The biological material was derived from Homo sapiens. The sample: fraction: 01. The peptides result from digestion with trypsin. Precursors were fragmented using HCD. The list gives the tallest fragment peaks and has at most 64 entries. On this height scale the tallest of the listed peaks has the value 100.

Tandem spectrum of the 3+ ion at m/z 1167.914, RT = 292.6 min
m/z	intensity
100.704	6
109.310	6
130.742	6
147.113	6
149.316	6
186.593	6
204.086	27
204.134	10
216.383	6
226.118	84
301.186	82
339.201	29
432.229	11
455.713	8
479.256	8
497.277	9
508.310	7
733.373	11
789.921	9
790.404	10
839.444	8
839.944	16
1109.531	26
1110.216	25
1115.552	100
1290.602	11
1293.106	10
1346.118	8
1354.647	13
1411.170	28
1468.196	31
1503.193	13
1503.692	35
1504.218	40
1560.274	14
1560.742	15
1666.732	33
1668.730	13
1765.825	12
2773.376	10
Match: SAPQLANLQESFISHIVGPLC[+57.0215]NSYDSAGLMPGK - 0.60; or none of these - 0.40
What each peak is: 147.113 -> y(1) | 204.134 -> y(2) | 301.186 -> y(3) | 339.201 -> int. PQL | 432.229 -> y(4) | 479.256 -> b(5)-H2O | 497.277 -> b(5) | 1666.732 -> y(16) | 1765.825 -> y(17)